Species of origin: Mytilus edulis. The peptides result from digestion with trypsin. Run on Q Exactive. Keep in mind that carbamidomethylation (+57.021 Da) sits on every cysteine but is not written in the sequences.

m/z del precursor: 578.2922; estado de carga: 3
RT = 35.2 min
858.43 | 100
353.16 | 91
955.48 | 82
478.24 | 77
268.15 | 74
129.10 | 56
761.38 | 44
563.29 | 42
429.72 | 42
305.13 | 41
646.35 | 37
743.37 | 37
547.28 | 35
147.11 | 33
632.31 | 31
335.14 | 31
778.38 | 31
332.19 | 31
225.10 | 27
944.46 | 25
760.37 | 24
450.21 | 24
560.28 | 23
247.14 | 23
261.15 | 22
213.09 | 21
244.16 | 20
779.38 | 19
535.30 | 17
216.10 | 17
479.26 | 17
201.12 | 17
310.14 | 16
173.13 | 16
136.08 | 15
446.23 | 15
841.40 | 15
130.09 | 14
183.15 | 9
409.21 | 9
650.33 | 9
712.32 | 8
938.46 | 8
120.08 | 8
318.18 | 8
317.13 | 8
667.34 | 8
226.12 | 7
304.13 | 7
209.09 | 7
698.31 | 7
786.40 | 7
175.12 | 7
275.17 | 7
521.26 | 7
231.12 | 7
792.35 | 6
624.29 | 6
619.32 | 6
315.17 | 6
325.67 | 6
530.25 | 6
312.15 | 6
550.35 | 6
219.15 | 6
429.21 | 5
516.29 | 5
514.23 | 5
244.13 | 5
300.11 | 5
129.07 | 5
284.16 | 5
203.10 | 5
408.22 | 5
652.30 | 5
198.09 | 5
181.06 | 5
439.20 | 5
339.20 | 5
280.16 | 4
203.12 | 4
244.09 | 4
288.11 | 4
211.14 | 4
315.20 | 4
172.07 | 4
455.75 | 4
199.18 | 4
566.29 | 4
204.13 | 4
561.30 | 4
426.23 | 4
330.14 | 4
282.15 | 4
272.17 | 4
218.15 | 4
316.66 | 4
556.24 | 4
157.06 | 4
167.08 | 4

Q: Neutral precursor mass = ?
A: Computed: 1731.855 Da. Method: (m/z − 1.00728) × 3.

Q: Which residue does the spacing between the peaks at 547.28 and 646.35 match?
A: Delta = 99.07; match: valine (V) (residue mass 99.07).

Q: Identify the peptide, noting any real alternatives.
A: HSQPISQPPDVTNNAK
Estimated confidence: 99%
Runners-up: nothing close

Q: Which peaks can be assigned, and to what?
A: 129.10 is y1-H2O | 130.09 is y1-NH3 | 147.11 is y1 | 183.15 is internal-PI-CO | 198.09 is internal-SQ-H2O | 201.12 is y2-NH3 | 211.14 is internal-PI | 213.09 is internal-PD | 216.10 is internal-SQ | 218.15 is y2 | 225.10 is b2 | 226.12 is internal-QP | 282.15 is b5^2 | 310.14 is internal-PPD | 312.15 is internal-PDV | 315.17 is y3-NH3 | 316.66 is b6-H2O^2 | 325.67 is b6^2 | 330.14 is internal-TNN | 332.19 is y3 | 335.14 is b3-H2O | 339.20 is internal-QPI | 353.16 is b3 | 409.21 is internal-PPDV | 426.23 is internal-SQPI | 429.21 is y4-NH3 | 429.72 is y8^2 | 446.23 is y4 | 450.21 is b4 | 478.24 is y9^2 | 535.30 is a5 | 547.28 is y5 | 563.29 is b5 | 624.29 is internal-PPDVTN | 632.31 is b6-H2O | 646.35 is y6 | 650.33 is b6 | 743.37 is y7-H2O | 760.37 is b7-H2O | 761.38 is y7 | 778.38 is b7 | 841.40 is y8-NH3 | 858.43 is y8 | 938.46 is y9-NH3 | 955.48 is y9

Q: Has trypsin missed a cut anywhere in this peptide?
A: None present.

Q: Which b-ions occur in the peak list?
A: b2, b3, b4, b5, b6 and b7.